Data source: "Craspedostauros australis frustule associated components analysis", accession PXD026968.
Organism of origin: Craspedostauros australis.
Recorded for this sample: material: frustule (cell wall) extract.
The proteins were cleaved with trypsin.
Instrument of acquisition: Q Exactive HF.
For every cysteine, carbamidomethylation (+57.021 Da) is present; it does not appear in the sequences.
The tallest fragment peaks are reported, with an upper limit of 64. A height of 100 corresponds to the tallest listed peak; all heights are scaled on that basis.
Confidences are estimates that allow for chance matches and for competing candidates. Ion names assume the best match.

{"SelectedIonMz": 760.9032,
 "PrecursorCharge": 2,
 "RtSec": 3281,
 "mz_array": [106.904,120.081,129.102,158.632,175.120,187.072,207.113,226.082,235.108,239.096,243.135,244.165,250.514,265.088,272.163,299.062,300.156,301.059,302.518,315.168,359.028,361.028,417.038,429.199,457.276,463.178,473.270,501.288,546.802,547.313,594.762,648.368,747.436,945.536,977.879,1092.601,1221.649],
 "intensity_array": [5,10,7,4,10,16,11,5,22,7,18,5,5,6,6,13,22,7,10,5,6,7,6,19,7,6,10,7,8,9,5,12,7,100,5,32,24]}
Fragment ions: y1 = 175.12, y5 = 547.31, y6 = 648.37, y7 = 747.44, y9 = 945.54, y9^2 = 473.27, y10 = 1092.60, y10^2 = 546.80, y11 = 1221.65, b2 = 187.07, b3 = 300.16, b4 = 429.20, a3 = 272.16, int IE = 243.14, F immonium = 120.08
Possible identities:
* DAIEFPTVTSTIAR (confident)
Monoisotopic mass: 1519.7882 Da
Matched intensity: 65%
Cleavages seen: 8 of 13
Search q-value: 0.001
Protein match: Transmembrane 9 superfamily member (CAUS1442_LOCUS15206, A0A7R9ZTG5)
Protein positions: 53-66
Precursor neutral mass: 1519.792 Da
Order not fixed by the main ion series: D1-A2, P6-T7, S10-A13